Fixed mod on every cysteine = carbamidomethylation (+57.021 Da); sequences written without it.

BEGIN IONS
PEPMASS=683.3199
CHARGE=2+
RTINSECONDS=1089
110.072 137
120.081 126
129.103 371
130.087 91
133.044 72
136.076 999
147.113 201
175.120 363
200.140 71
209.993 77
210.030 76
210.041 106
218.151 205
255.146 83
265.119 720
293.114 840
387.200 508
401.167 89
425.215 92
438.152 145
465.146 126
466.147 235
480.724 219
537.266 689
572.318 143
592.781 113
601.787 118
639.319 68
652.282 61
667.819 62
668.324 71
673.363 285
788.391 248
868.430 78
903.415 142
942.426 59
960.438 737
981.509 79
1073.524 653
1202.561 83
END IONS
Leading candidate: YELGDDTGKPDR
Reliability: 99%
Next best: none
Mods: none
Intensity explained: 73%
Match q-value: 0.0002
Protein: Deleted in malignant brain tumors 1 protein-like (LOC116299620, A0A6P8IDD0)
Protein positions: 1918-1929
Observed mass: 1364.625 Da
Annotation: 175.120 y1 | 387.200 y3 | 572.318 y5 | 673.363 y6 | 788.391 y7 | 903.415 y8 | 960.438 y9 | 480.724 y9++ | 1073.524 y10 | 537.266 y10++ | 1202.561 y11 | 601.787 y11++ | 293.114 b2 | 942.426 y9-H2O | 592.781 y11-H2O++ | 265.119 a2 | 401.167 internal-LGDD | 136.076 Y immonium

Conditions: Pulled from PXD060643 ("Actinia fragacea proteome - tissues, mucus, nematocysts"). The sample derives from Actinia fragacea. Sample conditions: extract: SDT buffer protein extract, trypsin digest. The protease used was trypsin. MS/MS on Q Exactive HF, fragmentation by HCD.